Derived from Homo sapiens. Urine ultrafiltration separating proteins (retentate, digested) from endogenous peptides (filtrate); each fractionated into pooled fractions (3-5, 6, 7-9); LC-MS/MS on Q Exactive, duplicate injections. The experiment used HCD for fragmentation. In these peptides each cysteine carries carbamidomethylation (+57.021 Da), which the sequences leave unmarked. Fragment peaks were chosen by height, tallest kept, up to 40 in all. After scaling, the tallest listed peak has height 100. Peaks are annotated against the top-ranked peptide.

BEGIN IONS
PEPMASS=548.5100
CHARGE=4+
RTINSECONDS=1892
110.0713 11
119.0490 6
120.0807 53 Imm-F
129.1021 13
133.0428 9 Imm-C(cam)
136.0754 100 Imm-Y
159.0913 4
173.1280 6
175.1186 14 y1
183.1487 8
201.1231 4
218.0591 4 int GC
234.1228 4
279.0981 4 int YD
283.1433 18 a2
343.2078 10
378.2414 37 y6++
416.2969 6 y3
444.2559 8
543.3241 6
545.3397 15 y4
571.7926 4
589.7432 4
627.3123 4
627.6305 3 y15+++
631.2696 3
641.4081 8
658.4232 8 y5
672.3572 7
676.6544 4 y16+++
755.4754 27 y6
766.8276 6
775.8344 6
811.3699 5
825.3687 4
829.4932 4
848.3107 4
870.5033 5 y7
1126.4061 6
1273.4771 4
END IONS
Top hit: YFTREDEGCYDPLEKLR [99%]
PTMs: only the fixed ones | Molecular formula: C96H143N25O32S | Error: +2.6 ppm | Bond coverage: 8 of 16 | Taxon: Homo sapiens | Neutral mass: 2190.011 Da